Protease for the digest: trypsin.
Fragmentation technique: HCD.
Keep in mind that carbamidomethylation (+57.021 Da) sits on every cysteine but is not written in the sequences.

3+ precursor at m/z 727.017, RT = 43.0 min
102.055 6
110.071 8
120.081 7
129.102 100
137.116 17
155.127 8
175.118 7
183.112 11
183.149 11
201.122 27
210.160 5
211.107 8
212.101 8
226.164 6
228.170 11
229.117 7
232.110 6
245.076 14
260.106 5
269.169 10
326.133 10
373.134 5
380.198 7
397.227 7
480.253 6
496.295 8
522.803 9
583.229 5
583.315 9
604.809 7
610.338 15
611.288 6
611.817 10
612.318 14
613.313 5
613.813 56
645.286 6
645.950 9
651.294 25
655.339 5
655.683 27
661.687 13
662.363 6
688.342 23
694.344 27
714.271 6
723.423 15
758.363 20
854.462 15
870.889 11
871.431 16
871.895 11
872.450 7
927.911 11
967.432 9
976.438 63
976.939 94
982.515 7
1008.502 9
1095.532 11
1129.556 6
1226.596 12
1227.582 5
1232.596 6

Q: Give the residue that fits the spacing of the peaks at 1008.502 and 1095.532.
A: They sit 87.030 apart, and that matches serine (S) (residue mass 87.032).

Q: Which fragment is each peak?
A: 102.06 (imm(E)) | 110.07 (imm(H)) | 120.08 (imm(F)) | 175.12 (y1) | 210.16 (b2-H2O) | 228.17 (b2) | 480.25 (y4) | 611.29 (y5) | 651.29 (y16 3+) | 655.34 (b6) | 758.36 (y6) | 870.89 (y14 2+) | 927.91 (y15 2+) | 976.44 (y16 2+) | 976.94 (y16 2+ isotope) | 1008.50 (y8) | 1095.53 (y9) | 1232.60 (y10)

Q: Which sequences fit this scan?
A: KVPNSEEYHSHLFMAYAR - confident